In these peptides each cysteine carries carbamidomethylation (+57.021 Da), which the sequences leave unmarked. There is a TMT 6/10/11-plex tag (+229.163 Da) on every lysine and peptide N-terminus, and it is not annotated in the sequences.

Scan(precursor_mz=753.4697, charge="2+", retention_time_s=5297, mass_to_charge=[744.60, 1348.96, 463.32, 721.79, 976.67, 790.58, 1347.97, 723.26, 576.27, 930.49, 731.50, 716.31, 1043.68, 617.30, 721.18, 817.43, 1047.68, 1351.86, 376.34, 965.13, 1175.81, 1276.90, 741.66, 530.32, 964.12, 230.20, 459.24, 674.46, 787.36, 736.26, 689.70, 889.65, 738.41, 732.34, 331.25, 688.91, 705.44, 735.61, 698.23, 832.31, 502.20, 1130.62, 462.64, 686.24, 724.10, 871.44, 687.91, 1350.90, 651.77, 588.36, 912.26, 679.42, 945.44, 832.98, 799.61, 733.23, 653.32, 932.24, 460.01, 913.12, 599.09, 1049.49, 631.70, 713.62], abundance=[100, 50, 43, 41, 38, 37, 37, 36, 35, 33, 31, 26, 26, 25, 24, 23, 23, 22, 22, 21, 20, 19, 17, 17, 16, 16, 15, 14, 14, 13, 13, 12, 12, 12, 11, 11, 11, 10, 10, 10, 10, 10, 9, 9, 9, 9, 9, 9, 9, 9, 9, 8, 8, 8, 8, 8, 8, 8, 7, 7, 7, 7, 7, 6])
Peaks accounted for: 376.34: y1 +K, 463.32: y2 +S, 576.27: y3 +I, 790.58: y5 +TL, 889.65: y6 +V, 976.67: y7 +S, 1047.68: y8 +A, 1175.81: y9 +Q, 588.36: y9 2+, 331.25: b1 +T, 459.24: b2 +Q, 530.32: b3 +A, 617.30: b4 +S, 716.31: b5 +V, 817.43: b6 +T, 930.49: b7 +L, 1043.68: b8 +I, 1130.62: b9 +S, 799.61: b6-H2O, 502.20: a3, 744.60: parent-H2O 2+
Assignment: TQASVTLISK
Probability correct: 99%
Modified residues: only the fixed ones; Elemental formula: C61[13C]8H122N14[15N]2O20; Theoretical neutral mass: 1504.9230 Da; Mass error: +1.2 ppm; Bonds covered: 9 of 9; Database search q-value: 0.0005; Peptide ends: one end was not made by the enzyme; Stretches of unproven order: none

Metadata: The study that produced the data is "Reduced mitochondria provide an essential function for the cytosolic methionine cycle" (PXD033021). organism=Paratrimastix pyriformis. Differential centrifugation fractions (9 pellets plus cytosol); SP3 trypsin digestion; TMT10plex labelling; pooled and high-pH reversed-phase fractionated into 8 fractions; nanoLC on 50 cm EASY-Spray column, Orbitrap Fusion SPS-MS3. Recorded for this sample: material: cells; tmt channels: differential centrifugation subcellular fractions (LOPIT). The digestion used trypsin. Acquired on Orbitrap Fusion with CID. Fragments were measured at unit resolution, so match them within 0.5 m/z.